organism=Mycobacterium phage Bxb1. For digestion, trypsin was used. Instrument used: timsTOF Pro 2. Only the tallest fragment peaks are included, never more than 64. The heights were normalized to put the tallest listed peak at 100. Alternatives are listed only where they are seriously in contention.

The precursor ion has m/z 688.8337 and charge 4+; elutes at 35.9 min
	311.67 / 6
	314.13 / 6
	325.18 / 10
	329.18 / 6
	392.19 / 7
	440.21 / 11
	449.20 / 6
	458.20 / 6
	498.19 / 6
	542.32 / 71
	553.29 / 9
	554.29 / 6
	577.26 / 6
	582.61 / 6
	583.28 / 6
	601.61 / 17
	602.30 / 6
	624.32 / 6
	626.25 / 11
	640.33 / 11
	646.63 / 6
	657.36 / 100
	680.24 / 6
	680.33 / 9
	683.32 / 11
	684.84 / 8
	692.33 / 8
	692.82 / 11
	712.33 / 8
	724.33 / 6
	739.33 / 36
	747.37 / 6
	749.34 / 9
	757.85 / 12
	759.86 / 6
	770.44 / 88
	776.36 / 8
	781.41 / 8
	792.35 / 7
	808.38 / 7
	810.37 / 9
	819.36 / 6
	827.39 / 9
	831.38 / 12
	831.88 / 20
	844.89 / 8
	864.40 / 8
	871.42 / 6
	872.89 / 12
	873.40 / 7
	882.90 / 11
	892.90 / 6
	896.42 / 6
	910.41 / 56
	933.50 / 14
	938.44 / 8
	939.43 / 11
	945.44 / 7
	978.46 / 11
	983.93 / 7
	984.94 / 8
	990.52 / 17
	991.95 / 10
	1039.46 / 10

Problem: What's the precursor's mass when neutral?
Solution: 2751.306 Da, found by subtracting 1.00728 from the m/z and multiplying the difference by 4.

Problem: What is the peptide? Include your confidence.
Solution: SADHSQIAQTKDTMFTGYLDPVQAK (prob. 99%)

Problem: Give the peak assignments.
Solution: 325.18 [PVQ internal], 329.18 [y6^2+], 440.21 [DPVQ internal], 449.20 [GYLD internal], 498.19 [b5], 542.32 [y5], 626.25 [b6], 640.33 [y6-17], 657.36 [y6], 683.32 [b13-18^2+], 692.33 [b13^2+], 692.82 [b13^2+ iso1], 739.33 [b7], 749.34 [b14-17^2+], 757.85 [b14^2+], 770.44 [y7], 792.35 [b8-18], 810.37 [b8], 831.38 [b15^2+], 831.88 [b15^2+ iso1], 872.89 [b16-18^2+], 873.40 [b16-17^2+], 910.41 [b17^2+], 933.50 [y8], 938.44 [b9], 990.52 [y9], 991.95 [b18^2+]

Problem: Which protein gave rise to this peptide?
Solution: Major capsid protein (14, Q9B0A7), residues 4 to 28.

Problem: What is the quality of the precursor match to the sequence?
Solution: Since the calculated m/z is 688.8366, the error works out to -4.2 ppm.

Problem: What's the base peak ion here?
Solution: The annotation at m/z 657.36 is y6, which stands for the last 6 residues (DPVQAK), charge 1+.